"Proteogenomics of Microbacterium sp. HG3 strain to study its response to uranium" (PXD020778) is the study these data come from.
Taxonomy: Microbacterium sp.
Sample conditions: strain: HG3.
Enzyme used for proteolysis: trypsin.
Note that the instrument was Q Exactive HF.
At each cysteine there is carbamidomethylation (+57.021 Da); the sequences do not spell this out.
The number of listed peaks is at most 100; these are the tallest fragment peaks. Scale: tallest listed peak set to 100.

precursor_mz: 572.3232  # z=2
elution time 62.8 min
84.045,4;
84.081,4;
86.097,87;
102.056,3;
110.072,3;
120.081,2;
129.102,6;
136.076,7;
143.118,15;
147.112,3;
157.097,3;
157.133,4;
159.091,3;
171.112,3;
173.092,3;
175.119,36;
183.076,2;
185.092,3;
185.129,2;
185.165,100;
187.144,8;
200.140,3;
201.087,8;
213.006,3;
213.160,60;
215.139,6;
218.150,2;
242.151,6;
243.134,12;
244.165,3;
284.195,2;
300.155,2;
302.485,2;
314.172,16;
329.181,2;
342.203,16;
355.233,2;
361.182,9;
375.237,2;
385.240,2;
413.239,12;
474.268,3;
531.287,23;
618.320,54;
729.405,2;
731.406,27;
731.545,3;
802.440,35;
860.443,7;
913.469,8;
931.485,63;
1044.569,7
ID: VLEALSGLADR
Reliability: very high, 99%
Lower-ranked matches: nothing close
Modified residues: none; Elemental formula: C49H86N14O17; Share of listed intensity explained: 89%; Backbone bonds with an ion: 9 of 10; Precursor neutral mass: 1142.632 Da; Residues the ladder does not order: A9-D10
Explained peaks:
  84.045 Imm-E-H2O
  86.097 Imm-L/I
  102.056 Imm-E
  143.118 internal GL-CO
  157.133 internal AL-CO
  171.112 internal GL
  173.092 internal EA-CO
  175.119 y1
  183.076 internal EA-H2O
  185.129 internal AL
  185.165 a2
  201.087 internal EA
  213.160 b2
  215.139 internal LE-CO
  242.151 internal GLA
  243.134 internal LE
  300.155 internal LAD
  314.172 internal LEA
  329.181 internal ALSG
  342.203 b3
  361.182 y3
  413.239 b4
  474.268 y4
  531.287 y5
  618.320 y6
  731.406 y7
  802.440 y8
  913.469 y9-H2O
  931.485 y9
  1044.569 y10